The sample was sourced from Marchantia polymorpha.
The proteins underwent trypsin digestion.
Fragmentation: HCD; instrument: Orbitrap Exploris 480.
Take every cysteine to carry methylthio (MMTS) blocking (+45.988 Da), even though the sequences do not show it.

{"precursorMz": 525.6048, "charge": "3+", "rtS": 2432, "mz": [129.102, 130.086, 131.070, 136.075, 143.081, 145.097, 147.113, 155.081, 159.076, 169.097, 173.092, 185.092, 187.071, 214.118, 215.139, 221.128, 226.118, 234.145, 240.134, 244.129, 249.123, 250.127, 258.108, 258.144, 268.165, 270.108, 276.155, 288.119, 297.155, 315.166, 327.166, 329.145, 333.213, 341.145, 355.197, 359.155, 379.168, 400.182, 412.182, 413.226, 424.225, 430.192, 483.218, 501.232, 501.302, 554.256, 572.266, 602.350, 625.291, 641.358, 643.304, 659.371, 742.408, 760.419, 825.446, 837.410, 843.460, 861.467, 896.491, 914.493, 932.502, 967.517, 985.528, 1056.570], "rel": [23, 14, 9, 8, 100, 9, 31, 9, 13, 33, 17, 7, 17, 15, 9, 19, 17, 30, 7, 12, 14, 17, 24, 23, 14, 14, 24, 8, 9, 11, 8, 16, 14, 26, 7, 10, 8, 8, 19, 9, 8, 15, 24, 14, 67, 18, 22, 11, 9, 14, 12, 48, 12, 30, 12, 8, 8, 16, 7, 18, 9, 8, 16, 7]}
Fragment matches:
143.081 → b2
501.302 → y5
659.371 → y7
169.097 → internal PA
147.113 → y1
760.419 → y8
234.145 → y2
258.108 → internal AAD
483.218 → b6-H2O
129.102 → y1-H2O
258.144 → internal AVS
572.266 → b7
554.256 → b7-H2O
914.493 → y10-H2O
226.118 → internal ATA-H2O
187.071 → internal AD
173.092 → internal AT
861.467 → y9
985.528 → y11-H2O
329.145 → b4
214.118 → b3
501.232 → b6
130.086 → y1-NH3
268.165 → internal PAV
270.108 → internal DAT-H2O
641.358 → y7-H2O
333.213 → y3
159.076 → internal TG
244.129 → internal ATA
742.408 → y8-H2O
643.304 → b8
315.166 → internal ATAA
602.350 → y6
359.155 → internal ADAT
145.097 → internal AT-CO
932.502 → y10
155.081 → internal AT-H2O
625.291 → b8-H2O
288.119 → internal DAT
843.460 → y9-H2O
327.166 → internal GTPA
400.182 → b5
1056.570 → y12-H2O
355.197 → internal PAVS
240.134 → internal AVS-H2O
First choice: AAADATAAATTGTPAVSK - high
Elemental formula: C65H111N19O26
Theoretical neutral mass: 1573.7948 Da
Error: -1.4 ppm
Share of listed intensity explained: 78%
Backbone bonds with an ion: 15 of 17
Measured neutral mass: 1573.793 Da